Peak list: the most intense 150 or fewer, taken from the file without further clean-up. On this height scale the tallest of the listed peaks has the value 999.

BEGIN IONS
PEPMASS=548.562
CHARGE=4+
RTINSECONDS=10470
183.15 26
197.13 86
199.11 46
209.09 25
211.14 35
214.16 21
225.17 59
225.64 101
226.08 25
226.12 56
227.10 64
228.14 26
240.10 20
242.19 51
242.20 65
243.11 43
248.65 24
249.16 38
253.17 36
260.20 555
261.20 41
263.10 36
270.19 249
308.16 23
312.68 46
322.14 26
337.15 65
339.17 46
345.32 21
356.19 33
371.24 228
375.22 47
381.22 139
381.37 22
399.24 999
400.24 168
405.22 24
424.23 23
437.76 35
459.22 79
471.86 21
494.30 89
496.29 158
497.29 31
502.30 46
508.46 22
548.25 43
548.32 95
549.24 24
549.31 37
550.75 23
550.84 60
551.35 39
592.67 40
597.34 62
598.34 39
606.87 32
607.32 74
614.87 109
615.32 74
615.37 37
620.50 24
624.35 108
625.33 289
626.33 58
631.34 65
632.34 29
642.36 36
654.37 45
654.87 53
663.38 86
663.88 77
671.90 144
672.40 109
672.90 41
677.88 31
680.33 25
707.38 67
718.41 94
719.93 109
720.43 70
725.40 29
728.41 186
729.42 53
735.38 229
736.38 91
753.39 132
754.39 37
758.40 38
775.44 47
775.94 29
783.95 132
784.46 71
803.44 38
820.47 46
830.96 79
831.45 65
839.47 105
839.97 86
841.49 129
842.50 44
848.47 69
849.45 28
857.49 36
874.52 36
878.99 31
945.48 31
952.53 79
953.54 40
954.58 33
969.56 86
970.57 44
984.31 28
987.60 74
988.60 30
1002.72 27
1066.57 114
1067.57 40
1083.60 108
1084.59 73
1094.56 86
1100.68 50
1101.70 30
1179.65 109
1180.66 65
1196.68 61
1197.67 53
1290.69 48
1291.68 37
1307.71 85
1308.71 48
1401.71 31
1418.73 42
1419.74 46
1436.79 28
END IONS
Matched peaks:
mz,ion
260.20,y2
375.22,y3
718.41,y6
874.52,y7
437.76,y7++
987.60,y8
494.30,y8++
1100.68,y9
550.84,y9++
614.87,y10++
663.38,y11++
719.93,y12++
783.95,y13++
848.47,y14++
270.19,b2
399.24,b3
496.29,b4
248.65,b4++
625.33,b5
753.39,b6
242.19,y2-H2O
857.49,y7-NH3
654.37,y11-H2O++
654.87,y11-NH3++
775.44,y13-NH3++
839.47,y14-H2O++
253.17,b2-NH3
381.22,b3-H2O
607.32,b5-H2O
735.38,b6-H2O
849.45,b7-NH3
945.48,b8-H2O
728.41,b12-H2O++
242.20,a2
371.24,a3
597.34,a5
197.13,int PV
199.11,int EP-CO
209.09,int EP-H2O
226.08,int N(-17.03)Q
227.10,int EP
263.10,int FD
339.17,int QLN(-17.03)
459.22,int PVFD
261.20,y2 isotope
400.24,b3 isotope
497.29,b4 isotope
551.35,y9++ isotope
598.34,a5 isotope
615.37,y10++ isotope
626.33,b5 isotope
663.88,y11++ isotope
720.43,y12++ isotope
736.38,b6-H2O isotope
754.39,b6 isotope
775.94,y13-NH3++ isotope
784.46,y13++ isotope
839.97,y14-H2O++ isotope
988.60,y8 isotope
Top candidate: RIEPEQLN(-17.03)QLLRPVFDLK (0.70)

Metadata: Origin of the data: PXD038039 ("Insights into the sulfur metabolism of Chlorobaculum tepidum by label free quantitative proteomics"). Sample organism: Chlorobaculum tepidum TLS. Sample details: material: whole cell lysate; time: 40 hours post incubation. Protein cleavage by trypsin. Frag. method: HCD.